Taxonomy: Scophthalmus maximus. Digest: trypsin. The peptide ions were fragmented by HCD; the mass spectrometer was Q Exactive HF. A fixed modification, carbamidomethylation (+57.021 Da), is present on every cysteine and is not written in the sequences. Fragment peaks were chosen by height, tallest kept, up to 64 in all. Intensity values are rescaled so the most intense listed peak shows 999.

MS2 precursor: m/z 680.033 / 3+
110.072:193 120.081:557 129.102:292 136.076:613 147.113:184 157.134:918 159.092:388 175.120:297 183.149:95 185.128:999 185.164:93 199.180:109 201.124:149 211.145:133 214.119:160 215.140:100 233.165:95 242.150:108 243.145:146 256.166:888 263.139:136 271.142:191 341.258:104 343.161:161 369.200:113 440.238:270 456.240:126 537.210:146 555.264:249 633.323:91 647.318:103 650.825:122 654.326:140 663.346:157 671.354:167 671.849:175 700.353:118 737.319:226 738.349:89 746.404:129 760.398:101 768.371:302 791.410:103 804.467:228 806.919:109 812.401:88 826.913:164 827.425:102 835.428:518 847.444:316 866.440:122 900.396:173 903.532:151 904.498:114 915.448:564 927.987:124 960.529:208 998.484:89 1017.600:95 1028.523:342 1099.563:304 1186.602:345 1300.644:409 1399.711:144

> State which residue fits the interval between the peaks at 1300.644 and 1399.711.
The residue mass of valine (V) is 99.068, which matches the gap of 99.067.

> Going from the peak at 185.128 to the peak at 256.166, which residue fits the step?
That is a gap of 71.038, so it matches alanine (A) (residue mass 71.037).

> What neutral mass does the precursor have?
It is 2037.077 Da, since (m/z − 1.00728) × 3 gives that value.

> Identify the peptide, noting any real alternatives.
ALAIGGGVVNSALFNVDAGHR (99%)

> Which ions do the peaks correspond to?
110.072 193 Imm-H
120.081 557 Imm-F
129.102 292 n/a
136.076 613 n/a
147.113 184 n/a
157.134 918 a(2)
159.092 388 n/a
175.120 297 y(1)
183.149 95 n/a
185.128 999 b(2)
185.164 93 n/a
199.180 109 n/a
201.124 149 n/a
211.145 133 n/a
214.119 160 internal-VN
215.140 100 n/a
233.165 95 n/a
242.150 108 internal-AIG
243.145 146 n/a
256.166 888 b(3)
263.139 136 n/a
271.142 191 internal-GGGV
341.258 104 n/a
343.161 161 internal-VDAG
369.200 113 y(3)
440.238 270 y(4)
456.240 126 n/a
537.210 146 n/a
555.264 249 y(5)
633.323 91 n/a
647.318 103 n/a
650.825 122 y(12)++
654.326 140 y(6)
663.346 157 n/a
671.354 167 n/a
671.849 175 n/a
700.353 118 y(13)++
737.319 226 n/a
738.349 89 n/a
746.404 129 n/a
760.398 101 n/a
768.371 302 y(7)
791.410 103 n/a
804.467 228 n/a
806.919 109 y(16)++
812.401 88 n/a
826.913 164 y(17)-NH3++
827.425 102 n/a
835.428 518 y(17)++
847.444 316 n/a
866.440 122 n/a
900.396 173 n/a
903.532 151 n/a
904.498 114 n/a
915.448 564 y(8)
927.987 124 n/a
960.529 208 n/a
998.484 89 n/a
1017.600 95 n/a
1028.523 342 y(9)
1099.563 304 y(10)
1186.602 345 y(11)
1300.644 409 y(12)
1399.711 144 y(13)

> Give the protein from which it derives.
Prohibitin (F2P81_015351, A0A6A4SPQ5), residues 81 to 101; the same sequence is also encoded elsewhere (other genes: 1).

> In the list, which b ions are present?
b2 and b3.